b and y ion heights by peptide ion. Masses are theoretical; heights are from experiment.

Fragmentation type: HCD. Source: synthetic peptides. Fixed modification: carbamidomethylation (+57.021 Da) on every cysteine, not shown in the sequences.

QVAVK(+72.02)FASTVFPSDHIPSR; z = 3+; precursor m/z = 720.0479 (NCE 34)
x=175.119 y=0.15 [y1]
x=228.134 y=0.19 [b2]
x=299.171 y=0.15 [b3]
x=359.204 y=0.42 [y3]
x=373.216 y=0.02 [b6^2+]
x=398.240 y=0.07 [b4]
x=454.733 y=0.31 [y8^2+]
x=472.288 y=0.09 [y4]
x=528.267 y=0.18 [y9^2+]
x=598.356 y=0.02 [b5]
x=609.347 y=0.39 [y5]
x=671.841 y=0.03 [y12^2+]
x=707.360 y=0.03 [y13^2+]
x=724.374 y=0.08 [y6]
x=745.424 y=0.03 [b6]
x=780.894 y=0.04 [y14^2+]
x=811.406 y=0.11 [y7]
x=880.952 y=0.04 [y15^2+]
x=908.458 y=1.00 [y8]
x=1055.527 y=0.55 [y9]
x=1154.595 y=0.11 [y10]
x=1255.643 y=0.11 [y11]
x=1342.675 y=0.12 [y12]
x=1413.712 y=0.12 [y13]
x=1560.781 y=0.09 [y14]

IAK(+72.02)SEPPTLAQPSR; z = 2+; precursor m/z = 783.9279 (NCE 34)
x=175.119 y=0.22 [y1]
x=185.128 y=0.04 [b2]
x=359.204 y=0.11 [y3]
x=385.245 y=0.19 [b3]
x=435.246 y=0.03 [y8^2+]
x=472.277 y=0.06 [b4]
x=483.772 y=0.27 [y9^2+]
x=487.262 y=0.05 [y4]
x=558.299 y=0.06 [y5]
x=869.484 y=0.13 [y8]
x=966.537 y=1.00 [y9]
x=1095.579 y=0.14 [y10]
x=1182.611 y=0.33 [y11]
x=1382.727 y=0.05 [y12]

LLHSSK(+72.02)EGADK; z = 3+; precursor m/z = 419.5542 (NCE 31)
x=147.113 y=0.66 [y1]
x=167.092 y=0.06 [y3^2+]
x=195.603 y=0.01 [y4^2+]
x=227.175 y=0.02 [b2]
x=260.124 y=0.04 [y5^2+]
x=262.140 y=0.42 [y2]
x=333.177 y=0.21 [y3]
x=360.182 y=0.08 [y6^2+]
x=364.234 y=0.31 [b3]
x=369.711 y=0.07 [b6^2+]
x=390.198 y=1.00 [y4]
x=403.698 y=0.03 [y7^2+]
x=434.232 y=0.08 [b7^2+]
x=447.214 y=0.08 [y8^2+]
x=451.266 y=0.19 [b4]
x=462.743 y=0.03 [b8^2+]
x=515.744 y=0.24 [y9^2+]
x=519.241 y=0.60 [y5]
x=538.298 y=0.16 [b5]
x=555.775 y=0.03 [b10^2+]
x=572.286 y=0.27 [y10^2+]
x=719.357 y=0.08 [y6]
x=738.414 y=0.14 [b6]
x=806.389 y=0.02 [y7]
x=893.421 y=0.34 [y8]
x=924.479 y=0.01 [b8]

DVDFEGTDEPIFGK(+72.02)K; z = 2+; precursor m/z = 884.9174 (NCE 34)
x=147.113 y=0.16 [y1]
x=215.103 y=0.55 [b2]
x=330.130 y=1.00 [b3]
x=347.229 y=0.20 [y2]
x=404.250 y=0.51 [y3]
x=477.198 y=0.10 [b4]
x=551.319 y=0.63 [y4]
x=606.241 y=0.02 [b5]
x=663.262 y=0.02 [b6]
x=664.403 y=0.04 [y5]
x=761.456 y=0.88 [y6]
x=890.498 y=0.24 [y7]
x=1005.525 y=0.28 [y8]
x=1106.573 y=0.16 [y9]
x=1163.594 y=0.83 [y10]
x=1292.637 y=0.36 [y11]
x=1422.606 y=0.16 [b13]
x=1439.705 y=0.07 [y12]
x=1554.732 y=0.07 [y13]

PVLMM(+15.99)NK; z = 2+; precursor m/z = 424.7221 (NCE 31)
x=147.113 y=0.33 [y1]
x=197.128 y=0.57 [b2]
x=261.156 y=0.14 [y2]
x=310.213 y=0.15 [b3]
x=326.661 y=0.03 [y5^2+]
x=408.191 y=0.20 [y3]
x=441.253 y=0.05 [b4]
x=539.232 y=0.25 [y4]
x=652.316 y=1.00 [y5]
x=702.331 y=0.01 [b6]
x=751.384 y=0.39 [y6]

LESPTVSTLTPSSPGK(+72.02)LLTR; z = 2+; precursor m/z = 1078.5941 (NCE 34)
x=175.119 y=0.11 [y1]
x=243.134 y=0.06 [b2]
x=276.167 y=0.02 [y2]
x=330.166 y=0.04 [b3]
x=389.251 y=0.02 [y3]
x=502.335 y=0.03 [y4]
x=528.266 y=0.02 [b5]
x=627.335 y=0.05 [b6]
x=671.390 y=0.02 [y12^2+]
x=827.930 y=0.02 [b16^2+]
x=856.525 y=0.13 [y7]
x=943.557 y=0.03 [y8]
x=1029.546 y=0.02 [b10]
x=1030.589 y=0.03 [y9]
x=1127.642 y=1.00 [y10]
x=1228.690 y=0.48 [y11]
x=1341.774 y=0.18 [y12]
x=1442.821 y=0.14 [y13]
x=1529.853 y=0.36 [y14]
x=1628.922 y=0.04 [y15]
x=1729.969 y=0.03 [y16]
x=1914.054 y=0.01 [y18]

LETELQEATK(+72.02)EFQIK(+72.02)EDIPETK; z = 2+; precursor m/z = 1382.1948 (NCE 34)
x=147.113 y=0.09 [y1]
x=243.134 y=0.25 [b2]
x=248.160 y=0.21 [y2]
x=344.182 y=0.07 [b3]
x=474.256 y=1.00 [y4]
x=843.409 y=0.08 [b7]
x=1031.515 y=0.17 [b16^2+]
x=1031.526 y=0.17 [y8]
x=1144.610 y=0.09 [y9]
x=1419.737 y=0.10 [y11]
x=1548.779 y=0.09 [y12]

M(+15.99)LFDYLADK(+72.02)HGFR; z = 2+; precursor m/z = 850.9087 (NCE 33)
x=175.119 y=0.55 [y1]
x=261.127 y=0.62 [b2]
x=322.187 y=0.13 [y2]
x=379.209 y=0.27 [y3]
x=408.195 y=0.30 [b3]
x=451.728 y=0.06 [y7^2+]
x=516.268 y=0.24 [y4]
x=523.222 y=0.16 [b4]
x=589.801 y=0.07 [y9^2+]
x=716.384 y=0.66 [y5]
x=720.849 y=0.13 [y11^2+]
x=831.411 y=0.35 [y6]
x=902.448 y=1.00 [y7]
x=1015.532 y=0.59 [y8]
x=1178.595 y=0.44 [y9]
x=1185.550 y=0.18 [b9]
x=1293.622 y=0.75 [y10]
x=1440.691 y=0.60 [y11]
x=1553.775 y=0.09 [y12]

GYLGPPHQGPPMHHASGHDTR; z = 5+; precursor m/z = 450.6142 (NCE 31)
x=175.119 y=1.00 [y1]
x=221.092 y=0.20 [b2]
x=276.167 y=0.26 [y2]
x=293.141 y=0.02 [y5^2+]
x=334.176 y=0.02 [b3]
x=336.657 y=0.03 [y6^2+]
x=339.825 y=0.07 [y9^3+]
x=372.175 y=0.09 [y7^2+]
x=391.194 y=0.21 [y3]
x=391.198 y=0.21 [b4]
x=440.705 y=0.16 [y8^2+]
x=448.207 y=0.04 [y12^3+]
x=467.214 y=0.05 [y13^3+]
x=509.234 y=0.09 [y9^2+]
x=509.901 y=0.07 [y14^3+]
x=555.587 y=0.07 [y15^3+]
x=574.754 y=0.01 [y10^2+]
x=585.303 y=0.06 [b6]
x=587.938 y=0.07 [y16^3+]
x=623.281 y=0.02 [y11^2+]
x=639.296 y=0.18 [y18^3+]
x=671.807 y=0.06 [y12^2+]
x=672.306 y=0.12 [y6]
x=700.318 y=0.13 [y13^2+]
x=743.343 y=0.17 [y7]
x=764.347 y=0.02 [y14^2+]
x=789.375 y=0.01 [b15^2+]
x=832.877 y=0.05 [y15^2+]
x=832.891 y=0.05 [b16^2+]
x=881.403 y=0.02 [y16^2+]

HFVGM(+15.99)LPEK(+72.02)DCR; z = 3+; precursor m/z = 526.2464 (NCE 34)
x=175.119 y=1.00 [y1]
x=285.135 y=0.27 [b2]
x=294.634 y=0.09 [b5^2+]
x=441.224 y=0.61 [b4]
x=588.260 y=0.53 [b5]

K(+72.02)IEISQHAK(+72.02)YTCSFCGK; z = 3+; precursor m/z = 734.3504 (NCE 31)
x=147.113 y=0.55 [y1]
x=204.134 y=0.43 [y2]
x=314.207 y=1.00 [b2]
x=443.250 y=0.44 [b3]
x=511.233 y=0.03 [y4]
x=556.334 y=0.34 [b4]
x=590.322 y=0.28 [b9^2+]
x=643.366 y=0.16 [b5]
x=771.425 y=0.07 [b6]
x=919.443 y=0.17 [b14^2+]
x=979.521 y=0.65 [b8]
x=999.458 y=0.06 [b15^2+]